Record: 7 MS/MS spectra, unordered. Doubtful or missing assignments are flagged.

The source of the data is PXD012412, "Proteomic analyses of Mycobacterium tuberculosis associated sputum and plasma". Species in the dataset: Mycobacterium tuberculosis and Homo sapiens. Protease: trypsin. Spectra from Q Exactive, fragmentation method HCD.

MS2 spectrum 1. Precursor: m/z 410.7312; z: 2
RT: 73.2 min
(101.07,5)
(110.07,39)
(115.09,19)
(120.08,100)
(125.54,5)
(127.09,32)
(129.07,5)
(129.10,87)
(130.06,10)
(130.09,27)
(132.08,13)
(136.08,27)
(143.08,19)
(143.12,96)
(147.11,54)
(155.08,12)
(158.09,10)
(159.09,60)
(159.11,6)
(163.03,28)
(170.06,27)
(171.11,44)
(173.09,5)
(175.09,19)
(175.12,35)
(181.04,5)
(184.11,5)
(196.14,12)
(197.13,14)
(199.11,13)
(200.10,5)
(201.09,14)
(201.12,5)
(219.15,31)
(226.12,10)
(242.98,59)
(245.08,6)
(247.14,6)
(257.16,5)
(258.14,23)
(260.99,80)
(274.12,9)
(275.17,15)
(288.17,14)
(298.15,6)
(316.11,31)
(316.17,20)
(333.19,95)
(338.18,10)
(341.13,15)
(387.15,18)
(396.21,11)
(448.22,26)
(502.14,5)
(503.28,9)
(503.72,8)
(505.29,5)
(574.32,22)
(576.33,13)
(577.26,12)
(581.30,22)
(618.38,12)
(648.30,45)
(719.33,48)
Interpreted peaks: 147.11 -> y1 | 505.29 -> y5 | 576.33 -> y6 | 258.14 -> b5++ | 129.10 -> y1-H2O | 130.09 -> y1-NH3 | 201.12 -> y4-NH3++ | 226.12 -> b2-H2O
Leading candidate: KDASIGTK as its M+1 isotope
Match confidence: leaning, 65%
Runners-up: VFALDQK - doubtful, 10%

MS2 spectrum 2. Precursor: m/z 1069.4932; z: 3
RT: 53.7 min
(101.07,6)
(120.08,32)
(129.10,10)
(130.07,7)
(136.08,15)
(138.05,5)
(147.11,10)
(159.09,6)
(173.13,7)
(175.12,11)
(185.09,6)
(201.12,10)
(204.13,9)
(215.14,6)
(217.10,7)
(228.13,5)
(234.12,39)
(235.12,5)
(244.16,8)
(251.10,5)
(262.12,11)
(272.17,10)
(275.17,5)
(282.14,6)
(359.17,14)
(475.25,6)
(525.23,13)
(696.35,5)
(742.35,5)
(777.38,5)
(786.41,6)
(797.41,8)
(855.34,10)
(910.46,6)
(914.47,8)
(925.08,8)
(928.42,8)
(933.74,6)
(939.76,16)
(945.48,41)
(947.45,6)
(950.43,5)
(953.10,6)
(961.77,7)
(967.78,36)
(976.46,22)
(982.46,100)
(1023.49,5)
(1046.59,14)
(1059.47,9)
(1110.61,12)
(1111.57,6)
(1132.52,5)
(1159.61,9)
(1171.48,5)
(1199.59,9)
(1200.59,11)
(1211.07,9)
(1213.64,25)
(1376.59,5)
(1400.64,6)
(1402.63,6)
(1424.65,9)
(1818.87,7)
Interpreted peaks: 147.11 -> y1 | 204.13 -> y2 | 275.17 -> y3 | 945.48 -> y9 | 1159.61 -> y11 | 1211.07 -> y23++ | 1424.65 -> y27++ | 982.46 -> y28+++ | 262.12 -> b2 | 359.17 -> b3 | 129.10 -> y1-H2O | 234.12 -> a2 | 282.14 -> internal-PPS | 525.23 -> internal-PPSQD | 101.07 -> imm Q | 120.08 -> imm F | 136.08 -> imm Y
Leading candidate: NFPPSQDASGDLYTTSSQLTLPATQC(+57.02)LAGK with a potassium ion in place of a proton (+37.956 Da) (unlocalised)
Match confidence: tentative, 40%

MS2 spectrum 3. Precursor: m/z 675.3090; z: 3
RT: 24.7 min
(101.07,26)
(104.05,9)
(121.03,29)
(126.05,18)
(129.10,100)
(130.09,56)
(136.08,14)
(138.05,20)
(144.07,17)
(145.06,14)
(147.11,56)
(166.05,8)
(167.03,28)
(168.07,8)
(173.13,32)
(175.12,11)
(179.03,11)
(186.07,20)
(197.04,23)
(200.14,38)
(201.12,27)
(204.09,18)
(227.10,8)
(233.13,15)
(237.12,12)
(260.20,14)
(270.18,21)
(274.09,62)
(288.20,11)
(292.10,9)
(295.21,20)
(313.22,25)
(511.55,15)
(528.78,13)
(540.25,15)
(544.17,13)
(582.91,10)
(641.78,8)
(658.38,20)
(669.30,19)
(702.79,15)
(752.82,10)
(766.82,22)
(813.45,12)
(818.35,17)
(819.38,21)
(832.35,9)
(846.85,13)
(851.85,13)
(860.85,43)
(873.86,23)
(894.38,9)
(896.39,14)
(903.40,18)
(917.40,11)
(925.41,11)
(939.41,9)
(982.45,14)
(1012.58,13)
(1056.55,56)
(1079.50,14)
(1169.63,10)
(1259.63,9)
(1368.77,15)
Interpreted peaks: 147.11 -> y1 | 260.20 -> y2 | 145.06 -> b2 | 702.79 -> b13++ | 766.82 -> b14++ | 832.35 -> b15++ | 939.41 -> b17++ | 129.10 -> y1-H2O | 130.09 -> y1-NH3 | 873.86 -> b16-H2O++ | 669.30 -> p-H2O+++ | 101.07 -> imm Q | 104.05 -> imm M
Leading candidate: SGQSEDRQPVPGQQMTLK plus a calcium ion in place of two protons (+37.947 Da), site not determined
Match confidence: tentative, 40%

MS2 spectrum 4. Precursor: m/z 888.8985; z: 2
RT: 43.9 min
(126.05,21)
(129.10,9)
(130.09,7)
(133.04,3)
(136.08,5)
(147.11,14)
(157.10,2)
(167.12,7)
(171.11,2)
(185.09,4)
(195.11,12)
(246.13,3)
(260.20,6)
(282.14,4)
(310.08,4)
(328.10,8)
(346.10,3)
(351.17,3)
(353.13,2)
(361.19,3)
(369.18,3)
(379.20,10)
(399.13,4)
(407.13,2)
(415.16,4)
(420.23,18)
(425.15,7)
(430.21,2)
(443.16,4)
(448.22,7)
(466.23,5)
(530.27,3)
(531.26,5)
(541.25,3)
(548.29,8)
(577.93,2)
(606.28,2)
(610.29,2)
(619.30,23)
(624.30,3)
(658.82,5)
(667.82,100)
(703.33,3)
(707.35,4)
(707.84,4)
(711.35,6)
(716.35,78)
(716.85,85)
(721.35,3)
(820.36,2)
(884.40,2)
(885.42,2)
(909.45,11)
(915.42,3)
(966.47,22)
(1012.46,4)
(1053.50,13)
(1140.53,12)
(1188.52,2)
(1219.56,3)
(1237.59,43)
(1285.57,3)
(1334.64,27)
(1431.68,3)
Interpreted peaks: 147.11 -> y1 | 260.20 -> y2 | 420.23 -> y3 | 548.29 -> y4 | 711.35 -> y5 | 909.45 -> y7 | 966.47 -> y8 | 1053.50 -> y9 | 1140.53 -> y10 | 1237.59 -> y11 | 619.30 -> y11++ | 1334.64 -> y12 | 667.82 -> y12++ | 1431.68 -> y13 | 716.35 -> y13++ | 346.10 -> b3 | 443.16 -> b4 | 129.10 -> y1-H2O | 130.09 -> y1-NH3 | 530.27 -> y4-H2O | 531.26 -> y4-NH3 | 610.29 -> y11-H2O++ | 658.82 -> y12-H2O++ | 707.84 -> y13-NH3++ | 328.10 -> b3-H2O | 425.15 -> b4-H2O | 415.16 -> a4 | 157.10 -> internal-PS-CO | 167.12 -> internal-PP-CO | 185.09 -> internal-PS | 195.11 -> internal-PP | 282.14 -> internal-PPS | 369.18 -> internal-PPSS | 379.20 -> internal-PPPS | 466.23 -> internal-PPPSS | 133.04 -> imm C(cam) | 136.08 -> imm Y | 716.85 -> y13++ 13C
Leading candidate: C(+39.99)TTPPPSSGPTYQC(+57.02)LK
Match confidence: leaning, 70%

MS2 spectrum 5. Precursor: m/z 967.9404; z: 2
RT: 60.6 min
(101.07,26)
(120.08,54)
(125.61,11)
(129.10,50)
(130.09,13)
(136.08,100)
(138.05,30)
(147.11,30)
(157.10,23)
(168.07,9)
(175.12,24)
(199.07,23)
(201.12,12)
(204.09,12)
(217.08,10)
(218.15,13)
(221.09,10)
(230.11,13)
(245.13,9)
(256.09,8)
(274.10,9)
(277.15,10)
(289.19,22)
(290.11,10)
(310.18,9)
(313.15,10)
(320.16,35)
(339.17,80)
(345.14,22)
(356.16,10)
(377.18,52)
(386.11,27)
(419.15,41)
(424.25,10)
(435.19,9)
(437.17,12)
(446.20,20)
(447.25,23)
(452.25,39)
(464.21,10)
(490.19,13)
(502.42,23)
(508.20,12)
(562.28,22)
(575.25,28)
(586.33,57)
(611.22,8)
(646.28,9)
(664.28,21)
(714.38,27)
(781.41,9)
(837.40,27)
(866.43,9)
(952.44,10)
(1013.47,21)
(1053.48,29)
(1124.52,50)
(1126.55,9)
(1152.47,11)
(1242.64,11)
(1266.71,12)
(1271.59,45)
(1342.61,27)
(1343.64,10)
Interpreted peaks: 147.11 -> y1 | 218.15 -> y2 | 289.19 -> y3 | 447.25 -> y5 | 562.28 -> y6 | 837.40 -> y8 | 952.44 -> y9 | 1053.48 -> y10 | 1124.52 -> y11 | 1271.59 -> y12 | 1342.61 -> y13 | 157.10 -> b1 | 320.16 -> b2 | 377.18 -> b3 | 464.21 -> b4 | 664.28 -> b6 | 130.09 -> y1-NH3 | 201.12 -> y2-NH3 | 446.20 -> b4-H2O | 575.25 -> b5-H2O | 646.28 -> b6-H2O | 129.10 -> a1 | 199.07 -> internal-SE-H2O | 217.08 -> internal-SE | 221.09 -> internal-YG | 230.11 -> internal-SAA | 256.09 -> internal-GSE-H2O | 274.10 -> internal-GSE | 345.14 -> internal-GSEA | 435.19 -> internal-SEAF | 437.17 -> internal-YGSE | 101.07 -> imm Q | 120.08 -> imm F | 136.08 -> imm Y
Leading candidate: (+43.01)-LYGSEAFATDFQDSAAAK
Match confidence: fairly confident, 90%

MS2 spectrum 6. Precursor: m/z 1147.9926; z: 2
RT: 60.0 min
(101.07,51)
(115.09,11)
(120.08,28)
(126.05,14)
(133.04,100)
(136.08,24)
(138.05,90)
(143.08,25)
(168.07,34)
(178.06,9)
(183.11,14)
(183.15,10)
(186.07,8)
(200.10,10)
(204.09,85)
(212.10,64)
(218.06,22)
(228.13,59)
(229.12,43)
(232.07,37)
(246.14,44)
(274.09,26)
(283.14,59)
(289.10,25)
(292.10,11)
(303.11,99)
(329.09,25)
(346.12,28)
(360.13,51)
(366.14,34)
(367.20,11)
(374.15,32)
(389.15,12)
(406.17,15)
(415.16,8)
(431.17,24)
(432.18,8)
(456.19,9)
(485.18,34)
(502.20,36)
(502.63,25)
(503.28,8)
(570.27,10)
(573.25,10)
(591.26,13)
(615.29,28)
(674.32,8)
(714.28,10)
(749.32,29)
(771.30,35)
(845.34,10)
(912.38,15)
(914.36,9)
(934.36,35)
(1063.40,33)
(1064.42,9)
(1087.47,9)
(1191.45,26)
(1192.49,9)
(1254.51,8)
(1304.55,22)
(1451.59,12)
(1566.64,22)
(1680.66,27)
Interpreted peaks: 246.14 -> y2 | 406.17 -> y3 | 591.26 -> y5 | 749.32 -> y7 | 912.38 -> y8 | 1063.40 -> y9 | 1191.45 -> y10 | 1304.55 -> y11 | 1566.64 -> y13 | 1680.66 -> y14 | 143.08 -> b2 | 303.11 -> b3 | 374.15 -> b4 | 502.20 -> b5 | 615.29 -> b6 | 228.13 -> y2-H2O | 229.12 -> y2-NH3 | 389.15 -> y3-NH3 | 485.18 -> b5-NH3 | 1087.47 -> b10-NH3 | 115.09 -> a2 | 346.12 -> internal-QGC(+57.02) | 360.13 -> internal-C(+57.02)AQ | 431.17 -> internal-AC(+57.02)AQ | 101.07 -> imm Q | 120.08 -> imm F | 133.04 -> imm C(cam) | 136.08 -> imm Y
Leading candidate: AAC(+57.02)AQLNDFLQEYGTQGC(+57.02)QV with a sodium ion in place of a proton (+21.982 Da); the site is not settled
Match confidence: fairly confident, 90%

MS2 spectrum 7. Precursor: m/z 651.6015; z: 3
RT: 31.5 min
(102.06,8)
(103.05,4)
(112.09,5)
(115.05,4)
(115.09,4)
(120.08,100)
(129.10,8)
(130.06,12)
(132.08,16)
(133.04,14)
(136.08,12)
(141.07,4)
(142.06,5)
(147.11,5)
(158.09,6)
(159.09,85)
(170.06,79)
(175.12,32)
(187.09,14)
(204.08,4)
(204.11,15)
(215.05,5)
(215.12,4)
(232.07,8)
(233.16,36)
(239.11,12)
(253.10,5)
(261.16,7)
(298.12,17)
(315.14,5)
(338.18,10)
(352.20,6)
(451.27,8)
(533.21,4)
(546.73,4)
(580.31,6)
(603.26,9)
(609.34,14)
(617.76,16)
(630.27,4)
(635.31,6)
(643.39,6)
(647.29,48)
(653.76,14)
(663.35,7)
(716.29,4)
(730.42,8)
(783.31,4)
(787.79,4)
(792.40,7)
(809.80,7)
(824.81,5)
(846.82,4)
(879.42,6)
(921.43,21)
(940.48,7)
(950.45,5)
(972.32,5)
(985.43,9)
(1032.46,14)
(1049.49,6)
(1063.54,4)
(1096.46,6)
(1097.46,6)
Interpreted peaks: 175.12 -> y1 | 647.29 -> y5 | 716.29 -> y13++ | 846.82 -> y15++ | 261.16 -> b2 | 158.09 -> y1-NH3 | 533.21 -> y4-NH3 | 630.27 -> y5-NH3 | 315.14 -> y5-H2O++ | 233.16 -> a2 | 112.09 -> imm R-NH3 | 120.08 -> imm F | 133.04 -> imm C(cam) | 136.08 -> imm Y
Leading candidate: FLC(+57.02)TGGVSPYADPNTC(+57.02)R with a calcium ion in place of two protons (+37.947 Da); the site is not settled
Match confidence: tentative, 40%